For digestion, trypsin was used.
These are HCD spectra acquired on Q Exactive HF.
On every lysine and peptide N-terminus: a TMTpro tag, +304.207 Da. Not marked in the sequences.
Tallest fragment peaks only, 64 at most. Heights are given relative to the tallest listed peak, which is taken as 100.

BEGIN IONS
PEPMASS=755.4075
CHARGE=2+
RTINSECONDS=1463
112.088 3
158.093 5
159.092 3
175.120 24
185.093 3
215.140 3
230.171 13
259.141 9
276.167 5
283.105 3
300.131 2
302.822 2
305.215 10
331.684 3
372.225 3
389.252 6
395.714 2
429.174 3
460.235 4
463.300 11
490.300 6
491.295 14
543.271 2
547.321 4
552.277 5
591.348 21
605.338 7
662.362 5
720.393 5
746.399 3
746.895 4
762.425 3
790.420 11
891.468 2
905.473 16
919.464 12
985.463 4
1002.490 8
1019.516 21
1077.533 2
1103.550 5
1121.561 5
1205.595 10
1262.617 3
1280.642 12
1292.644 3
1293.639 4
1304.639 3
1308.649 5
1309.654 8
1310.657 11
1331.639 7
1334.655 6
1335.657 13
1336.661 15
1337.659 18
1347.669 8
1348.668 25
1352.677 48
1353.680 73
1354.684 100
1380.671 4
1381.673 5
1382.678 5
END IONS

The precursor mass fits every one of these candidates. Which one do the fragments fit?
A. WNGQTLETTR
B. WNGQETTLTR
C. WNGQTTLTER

WNGQETTLTR (B). Count the b and y ions that match: 10 for A, 14 for B and 9 for C.

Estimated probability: 99%
Peak assignments:
- 175.120: y1+
- 276.167: y2+
- 389.252: y3+
- 490.300: y4+
- 591.348: y5+
- 720.393: y6+
- 905.473: y8+
- 1019.516: y9+
- 491.295: b1+
- 605.338: b2+
- 662.362: b3+
- 790.420: b4+
- 919.464: b5+
- 1121.561: b7+
- 158.093: y1-NH3+
- 259.141: y2-NH3+
- 372.225: y3-NH3+
- 1103.550: b7-H2O+
- 463.300: a1+
- 762.425: a4+
- 891.468: a5+
- 746.399: prec-H2O++
- 746.895: prec-NH3++
- 300.131: internal-NGQ
- 429.174: internal-NGQE
- 112.088: immonium R-NH3
- 159.092: immonium W
- 305.215: tag ion